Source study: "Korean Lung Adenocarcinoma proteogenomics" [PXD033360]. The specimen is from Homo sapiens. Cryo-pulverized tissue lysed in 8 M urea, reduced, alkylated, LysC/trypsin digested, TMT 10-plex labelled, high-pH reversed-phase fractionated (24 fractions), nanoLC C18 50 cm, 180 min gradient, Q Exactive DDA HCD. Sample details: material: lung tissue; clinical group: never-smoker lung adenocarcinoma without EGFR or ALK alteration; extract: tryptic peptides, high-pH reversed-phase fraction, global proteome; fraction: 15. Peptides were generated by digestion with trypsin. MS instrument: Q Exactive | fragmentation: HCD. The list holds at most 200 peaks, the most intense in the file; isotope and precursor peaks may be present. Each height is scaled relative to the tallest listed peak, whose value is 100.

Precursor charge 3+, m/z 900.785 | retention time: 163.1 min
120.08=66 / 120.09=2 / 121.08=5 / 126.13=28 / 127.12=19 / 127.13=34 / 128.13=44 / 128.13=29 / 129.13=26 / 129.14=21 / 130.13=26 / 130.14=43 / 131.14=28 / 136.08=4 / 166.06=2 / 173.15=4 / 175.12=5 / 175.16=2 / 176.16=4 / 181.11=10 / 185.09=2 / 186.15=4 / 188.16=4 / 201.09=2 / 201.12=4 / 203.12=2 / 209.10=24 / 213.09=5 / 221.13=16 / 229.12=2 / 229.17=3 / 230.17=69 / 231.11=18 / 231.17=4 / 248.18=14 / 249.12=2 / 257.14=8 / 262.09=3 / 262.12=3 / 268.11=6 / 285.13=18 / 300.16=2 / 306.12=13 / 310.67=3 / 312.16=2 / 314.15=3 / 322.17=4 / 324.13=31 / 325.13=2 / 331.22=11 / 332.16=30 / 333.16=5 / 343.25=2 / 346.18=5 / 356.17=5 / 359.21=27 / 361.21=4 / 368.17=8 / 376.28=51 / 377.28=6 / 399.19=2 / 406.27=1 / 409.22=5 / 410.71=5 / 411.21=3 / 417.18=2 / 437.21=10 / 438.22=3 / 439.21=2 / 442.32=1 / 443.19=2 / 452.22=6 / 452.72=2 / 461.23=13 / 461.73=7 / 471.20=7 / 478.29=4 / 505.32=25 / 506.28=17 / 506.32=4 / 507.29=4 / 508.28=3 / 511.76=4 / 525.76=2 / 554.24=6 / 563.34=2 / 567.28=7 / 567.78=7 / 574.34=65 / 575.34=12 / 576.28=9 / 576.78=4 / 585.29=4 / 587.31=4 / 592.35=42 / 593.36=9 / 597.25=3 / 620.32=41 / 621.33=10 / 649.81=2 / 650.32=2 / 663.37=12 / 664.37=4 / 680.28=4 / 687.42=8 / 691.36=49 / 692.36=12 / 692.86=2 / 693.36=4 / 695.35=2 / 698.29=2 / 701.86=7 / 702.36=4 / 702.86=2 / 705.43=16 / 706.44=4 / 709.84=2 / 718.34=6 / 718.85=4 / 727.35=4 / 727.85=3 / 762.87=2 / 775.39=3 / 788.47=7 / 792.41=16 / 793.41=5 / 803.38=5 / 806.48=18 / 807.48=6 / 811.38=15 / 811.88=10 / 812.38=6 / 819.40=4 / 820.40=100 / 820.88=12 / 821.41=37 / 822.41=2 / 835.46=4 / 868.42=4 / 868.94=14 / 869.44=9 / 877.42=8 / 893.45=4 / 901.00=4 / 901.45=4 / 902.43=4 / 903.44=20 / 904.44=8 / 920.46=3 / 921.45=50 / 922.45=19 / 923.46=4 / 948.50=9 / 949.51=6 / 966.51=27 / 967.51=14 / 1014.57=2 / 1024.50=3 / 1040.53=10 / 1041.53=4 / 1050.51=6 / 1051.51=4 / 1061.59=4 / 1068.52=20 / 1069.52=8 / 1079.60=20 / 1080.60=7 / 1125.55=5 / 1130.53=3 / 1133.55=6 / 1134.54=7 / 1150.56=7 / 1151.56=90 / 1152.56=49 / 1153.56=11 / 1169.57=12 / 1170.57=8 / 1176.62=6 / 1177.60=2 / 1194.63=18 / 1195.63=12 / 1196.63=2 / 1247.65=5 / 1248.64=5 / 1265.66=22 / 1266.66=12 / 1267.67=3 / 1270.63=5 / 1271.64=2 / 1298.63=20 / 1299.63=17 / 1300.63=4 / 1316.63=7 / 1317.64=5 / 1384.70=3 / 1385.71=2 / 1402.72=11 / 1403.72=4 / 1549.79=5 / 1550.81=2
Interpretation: no peptide assigned
Neutral mass: 2699.333 Da